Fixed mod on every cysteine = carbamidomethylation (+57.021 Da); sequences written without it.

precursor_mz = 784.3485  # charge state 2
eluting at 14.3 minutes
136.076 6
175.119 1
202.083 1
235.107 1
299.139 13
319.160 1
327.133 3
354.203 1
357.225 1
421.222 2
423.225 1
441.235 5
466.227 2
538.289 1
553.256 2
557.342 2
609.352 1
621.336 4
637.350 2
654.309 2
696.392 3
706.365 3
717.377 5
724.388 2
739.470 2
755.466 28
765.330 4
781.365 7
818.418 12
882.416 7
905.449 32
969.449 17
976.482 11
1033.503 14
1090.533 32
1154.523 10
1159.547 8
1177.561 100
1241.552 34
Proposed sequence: YYSGGASTCSIVM[Oxidation]R - almost certain
Molecular formula: C65H102N18O23S2
Precursor mass error: +1.1 ppm
Backbone bonds with an ion: 8 of 13
Assignments: immonium Y = 136.08; y1 = 175.12; internal SGG = 202.08; a2 = 299.14; b2 = 327.13; y3-CH4SO = 357.23; y3 = 421.22; y5-CH4SO = 557.34; y5 = 621.34; y6 = 781.37; y7-CH4SO = 818.42; y7 = 882.42; y8-CH4SO = 905.45; y8 = 969.45; y9-CH4SO = 976.48; y10-CH4SO = 1033.50; y11-CH4SO = 1090.53; y11 = 1154.52; y12-CH4SO = 1177.56; y12 = 1241.55

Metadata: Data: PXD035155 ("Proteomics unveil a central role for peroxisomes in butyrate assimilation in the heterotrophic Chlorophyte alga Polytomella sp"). Sample origin: Polytomella sp. SAG 198.80. Conditions of this sample: strain: SAG 198.80; material: cells; medium: HBP medium with butyrate (1 gC/L); time: exponential growth phase. Proteolysis: trypsin. MS instrument: Q Exactive HF.